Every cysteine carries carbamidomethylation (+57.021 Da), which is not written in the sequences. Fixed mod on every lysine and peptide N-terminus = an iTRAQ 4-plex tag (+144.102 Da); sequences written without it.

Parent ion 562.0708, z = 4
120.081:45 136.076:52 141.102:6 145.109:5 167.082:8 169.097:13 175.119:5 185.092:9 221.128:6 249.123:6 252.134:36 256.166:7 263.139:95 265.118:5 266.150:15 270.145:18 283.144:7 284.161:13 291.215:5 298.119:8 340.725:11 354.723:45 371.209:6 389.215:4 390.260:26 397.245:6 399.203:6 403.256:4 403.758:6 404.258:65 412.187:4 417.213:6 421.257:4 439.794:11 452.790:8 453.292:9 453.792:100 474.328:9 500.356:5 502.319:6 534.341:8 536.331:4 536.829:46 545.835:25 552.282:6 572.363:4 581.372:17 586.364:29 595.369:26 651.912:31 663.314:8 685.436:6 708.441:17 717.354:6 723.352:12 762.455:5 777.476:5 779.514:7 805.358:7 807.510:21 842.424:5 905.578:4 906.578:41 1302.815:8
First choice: GKPHVVPSVLPATFYTPF
Confidence in the match: 99%
Modified residues: only the fixed ones
Chemical formula: C104[13C]6H165N23[15N]2O25
Precursor error: -0.4 ppm
Backbone bonds with an ion: 9 of 17
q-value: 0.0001
From protein: Alpha-N-acetylgalactosaminide alpha-2,6-sialyltransferase 2 (St6galnac2, C0J8I2)
Location: 234-251
Species: Mus musculus
Cleavage: one end was not made by the enzyme
Stretches of unproven order: G1-K2, P3-H4, P11-T16, P17-F18
Ions assigned: imm F (120.081); imm Y (136.076); int(PA-CO) (141.102); intact tag (145.109); int(PS-H2O) (167.082); int(PA) (169.097); int(PS) (185.092); int(TF-CO) (221.128); int(TF) (249.123); int(PAT-H2O) (252.134); y2 (263.139); int(YT) (265.118); int(VPS-H2O) (266.150); int(PAT) (270.145); int(VPS) (284.161); b4²⁺ (354.723); b9³⁺ (397.245); b5²⁺ (404.258); int(TFY) (412.187); int(PATF) (417.213); b6²⁺ (453.792); b2 (474.328); b7²⁺ (502.319); b8-H2O²⁺ (536.829); b8²⁺ (545.835); b9-H2O²⁺ (586.364); b9²⁺ (595.369); b10²⁺ (651.912); b4 (708.441); b13-H2O²⁺ (777.476); a5 (779.514); b5 (807.510); b6 (906.578); b10 (1302.815)

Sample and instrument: This one is from Mus musculus. Sample conditions: material: sperm; itraq mix: Cmtm4 knockout and wild type. Proteolytic enzyme: trypsin. Instrument | Q Exactive.